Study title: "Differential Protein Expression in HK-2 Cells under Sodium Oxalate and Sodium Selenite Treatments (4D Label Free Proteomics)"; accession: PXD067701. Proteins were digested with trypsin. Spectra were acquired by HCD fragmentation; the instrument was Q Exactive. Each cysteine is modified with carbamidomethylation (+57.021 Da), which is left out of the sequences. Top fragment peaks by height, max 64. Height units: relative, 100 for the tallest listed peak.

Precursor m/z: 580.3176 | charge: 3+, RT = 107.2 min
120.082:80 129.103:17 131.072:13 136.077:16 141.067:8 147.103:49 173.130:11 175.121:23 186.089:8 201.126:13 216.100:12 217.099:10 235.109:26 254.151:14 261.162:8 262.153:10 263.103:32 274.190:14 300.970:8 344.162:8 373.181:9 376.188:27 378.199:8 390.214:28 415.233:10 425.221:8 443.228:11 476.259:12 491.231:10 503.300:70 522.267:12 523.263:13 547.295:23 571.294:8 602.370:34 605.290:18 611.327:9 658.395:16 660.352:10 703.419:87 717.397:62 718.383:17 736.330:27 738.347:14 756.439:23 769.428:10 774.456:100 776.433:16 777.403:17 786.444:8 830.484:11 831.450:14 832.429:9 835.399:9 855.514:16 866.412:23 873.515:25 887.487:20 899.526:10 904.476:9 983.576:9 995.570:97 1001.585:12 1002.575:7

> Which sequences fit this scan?
FDIFSQQVATVIQSR
Confidence in the match: confident

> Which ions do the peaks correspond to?
- 120.082: imm F
- 173.130: int TV-CO
- 175.121: y1
- 201.126: int TV
- 216.100: int SQ
- 235.109: a2
- 261.162: int IF
- 262.153: y2
- 263.103: b2
- 344.162: int SQQ
- 373.181: y3-NH3
- 376.188: b3
- 390.214: y3
- 443.228: int SQQV
- 476.259: int IFSQ
- 491.231: int FSQQ
- 503.300: y4
- 523.263: b4
- 602.370: y5
- 703.419: y6
- 738.347: b6
- 756.439: y7-H2O
- 774.456: y7
- 855.514: y8-H2O
- 866.412: b7
- 873.515: y8
- 983.576: y9-H2O
- 1001.585: y9

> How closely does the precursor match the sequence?
The mass error is +14.9 ppm, as the calculated m/z is 580.3089.

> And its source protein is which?
Vacuolar protein sorting-associated protein 35 (VPS35, Q96QK1), residues 325 to 339.